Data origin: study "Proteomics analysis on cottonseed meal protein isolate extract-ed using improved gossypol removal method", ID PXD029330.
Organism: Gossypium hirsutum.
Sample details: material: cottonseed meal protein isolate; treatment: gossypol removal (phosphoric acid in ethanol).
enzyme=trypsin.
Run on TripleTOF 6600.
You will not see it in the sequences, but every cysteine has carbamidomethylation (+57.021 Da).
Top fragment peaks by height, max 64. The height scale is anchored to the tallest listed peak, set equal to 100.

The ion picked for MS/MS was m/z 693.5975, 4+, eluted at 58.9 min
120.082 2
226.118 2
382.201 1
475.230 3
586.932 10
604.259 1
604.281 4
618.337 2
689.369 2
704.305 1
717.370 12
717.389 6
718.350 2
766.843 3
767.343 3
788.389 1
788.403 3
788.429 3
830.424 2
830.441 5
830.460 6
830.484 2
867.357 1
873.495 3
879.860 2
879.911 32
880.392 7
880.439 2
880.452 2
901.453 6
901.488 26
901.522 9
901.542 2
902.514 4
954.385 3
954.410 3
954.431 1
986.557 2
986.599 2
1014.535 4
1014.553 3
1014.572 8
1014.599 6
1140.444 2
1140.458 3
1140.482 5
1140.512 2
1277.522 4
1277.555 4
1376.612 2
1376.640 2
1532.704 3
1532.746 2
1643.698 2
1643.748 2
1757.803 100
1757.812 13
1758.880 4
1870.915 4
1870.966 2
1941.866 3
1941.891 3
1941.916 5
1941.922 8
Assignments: y4 at 475.230; y6 at 704.305; y7 at 867.357; y8 at 954.385; y9 at 1140.482; y10 at 1277.522; y11 at 1376.612; y13 at 1532.704; y13(2+) at 766.843; y15 at 1757.803; y16 at 1870.915; y17 at 1941.922; b5 at 604.281; b6 at 717.370; b7 at 830.460; b8 at 901.488; b9 at 1014.572; y14-NH3 at 1643.698; a8 at 873.495; internal-PQ at 226.118; internal-PQGVVH at 618.337; F immonium at 120.082; y13(2+) 13C at 767.343
Peptide: FRQGDIIALPQGVVHWSYNDGNER
Est. probability: 0.99
Calculated monoisotopic mass: 2770.3576 Da; Cleavages seen: 13 of 23; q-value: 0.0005; Stretches of unproven order: F1-D5, P10-Q11, G12-V13, N19-D20, G21-R24